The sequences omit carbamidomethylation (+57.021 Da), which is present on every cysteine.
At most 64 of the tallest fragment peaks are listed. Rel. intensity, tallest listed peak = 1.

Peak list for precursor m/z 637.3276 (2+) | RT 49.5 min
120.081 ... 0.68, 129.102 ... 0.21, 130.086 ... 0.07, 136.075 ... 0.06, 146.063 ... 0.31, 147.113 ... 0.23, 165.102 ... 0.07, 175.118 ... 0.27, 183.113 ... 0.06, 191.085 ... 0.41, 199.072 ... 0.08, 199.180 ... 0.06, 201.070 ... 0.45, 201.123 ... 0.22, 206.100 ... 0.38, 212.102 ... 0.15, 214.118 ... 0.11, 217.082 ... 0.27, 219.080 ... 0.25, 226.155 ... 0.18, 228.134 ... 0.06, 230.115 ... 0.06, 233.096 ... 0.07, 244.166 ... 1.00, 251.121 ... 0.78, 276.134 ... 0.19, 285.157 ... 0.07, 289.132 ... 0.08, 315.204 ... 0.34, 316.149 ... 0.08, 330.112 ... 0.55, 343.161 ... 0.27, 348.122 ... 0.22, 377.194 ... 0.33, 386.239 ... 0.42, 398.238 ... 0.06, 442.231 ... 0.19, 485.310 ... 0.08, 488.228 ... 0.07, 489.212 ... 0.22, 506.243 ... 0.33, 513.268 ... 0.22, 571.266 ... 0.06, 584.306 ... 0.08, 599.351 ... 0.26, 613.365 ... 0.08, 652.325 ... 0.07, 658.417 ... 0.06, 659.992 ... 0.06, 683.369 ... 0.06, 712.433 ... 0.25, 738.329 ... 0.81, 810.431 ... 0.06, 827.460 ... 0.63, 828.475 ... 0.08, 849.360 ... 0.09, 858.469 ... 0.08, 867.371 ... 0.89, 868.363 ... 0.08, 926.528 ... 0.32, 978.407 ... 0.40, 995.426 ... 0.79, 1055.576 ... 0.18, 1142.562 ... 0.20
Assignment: MSEVDLNVAAPK
Conf.: confident
PTMs: none
Formula: C54H92N14O19S
Calculated monoisotopic mass: 1272.6384 Da
Mass error: +1.8 ppm
Backbone bonds with an ion: 10 of 11
Source protein: Neuroblast differentiation-associated protein AHNAK (AHNAK, Q09666)
Protein's organism: Homo sapiens
Observed mass: 1272.641 Da
Residues the ladder does not order: M1-S2
Peak annotations: [(147.113, "y1"), (244.166, "y2"), (315.204, "y3"), (386.239, "y4"), (485.310, "y5"), (599.351, "y6"), (712.433, "y7"), (827.460, "y8"), (926.528, "y9"), (1055.576, "y10"), (219.080, "b2"), (348.122, "b3"), (129.102, "y1-H2O"), (130.086, "y1-NH3"), (226.155, "y2-H2O"), (810.431, "y8-NH3"), (201.070, "b2-H2O"), (330.112, "b3-H2O"), (191.085, "a2"), (285.157, "int. NVA"), (316.149, "int. SEV"), (343.161, "int. DLN"), (398.238, "int. LNVA"), (442.231, "int. VDLN")]
Likely also present: MFQETMEAMR (2+, m/z 637.27): y1 175.118, y3 377.194, y6 738.329, y7 867.371, y8 995.426

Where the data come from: The sample under study is from Homo sapiens. The sample: strain: HCA2-hTert; material: primary fibroblasts; genotype: ATG5 knockout; treatment: heavy SILAC labeling (13C6 Arg, 13C6 Lys); time: 0 days of labeling; medium: SILAC MEM with 15% dialyzed FBS; setting: confluent quiescent culture. Fragmentation method: HCD.